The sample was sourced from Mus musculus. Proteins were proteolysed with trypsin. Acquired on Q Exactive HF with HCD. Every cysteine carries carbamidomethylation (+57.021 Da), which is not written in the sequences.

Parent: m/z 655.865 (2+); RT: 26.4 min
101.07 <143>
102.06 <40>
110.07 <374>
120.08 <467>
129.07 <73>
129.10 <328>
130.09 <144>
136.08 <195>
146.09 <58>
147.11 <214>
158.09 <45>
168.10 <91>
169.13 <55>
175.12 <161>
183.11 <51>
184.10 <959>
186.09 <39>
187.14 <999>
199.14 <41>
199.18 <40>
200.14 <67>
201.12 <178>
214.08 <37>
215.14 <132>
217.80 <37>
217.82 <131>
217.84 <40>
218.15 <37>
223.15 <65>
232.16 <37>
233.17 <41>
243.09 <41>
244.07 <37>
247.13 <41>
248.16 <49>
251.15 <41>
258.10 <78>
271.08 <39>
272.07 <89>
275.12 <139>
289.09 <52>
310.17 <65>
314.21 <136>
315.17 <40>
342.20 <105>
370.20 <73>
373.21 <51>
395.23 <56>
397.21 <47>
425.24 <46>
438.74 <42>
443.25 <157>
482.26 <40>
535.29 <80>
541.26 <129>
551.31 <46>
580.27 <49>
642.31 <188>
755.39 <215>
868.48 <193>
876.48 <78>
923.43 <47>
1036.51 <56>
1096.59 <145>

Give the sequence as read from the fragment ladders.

The precursor, m/z 655.865 with charge state 2+, has neutral mass 1309.715 Da.

The y series is read from the C-terminus and starts from water plus a proton (19.018):
y1 147.11: +128.09 = K
y2 310.17: +163.06 = Y
y3 397.21: +87.04 = S
y5 541.26: +144.05 = a gap (could be G + S, in either order)
y6 642.31: +101.05 = T
y7 755.39: +113.08 = L/I
y8 868.48: +113.09 = L/I
y(n) 1096.59: +228.11 = a gap (could be D + L/I, or E + V, or M + P, in either order)
Last y -> MH+ (whole peptide): 214.13 = a gap (could be L/I + T, in either order)

The b-ion series, read from the N-terminus, with a start of 1.007 (one proton):
b2 215.14: +214.13 = a gap (could be L/I + T, in either order)
b(n) 443.25: +228.11 = a gap (could be D + L/I, or E + V, or M + P, in either order)

These steps get as far as <gap 214.13><gap 228.11>LLT<gap 144.05>SYK, leaving the gaps open. Leu and Ile weigh the same, so both are written L.

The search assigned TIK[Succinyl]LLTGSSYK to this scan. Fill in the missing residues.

TI accounts for the 214.13 gap (calc. 214.132).
K[Succinyl] accounts for the 228.11 gap (calc. 228.111).
GS accounts for the 144.05 gap (calc. 144.053).
Peptide mass: 1309.713 Da (calculated).

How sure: 99%
Interpreted peaks:
ion	m/z
y(1)-H2O	129.10
y(1)-NH3	130.09
immonium Y	136.08
y(1)	147.11
a(2)	187.14
b(2)	215.14
y(2)	310.17
y(3)	397.21
b(3)-H2O	425.24
b(3)	443.25
y(5)	541.26
y(6)	642.31
y(7)	755.39
y(8)	868.48
y(9)	1096.59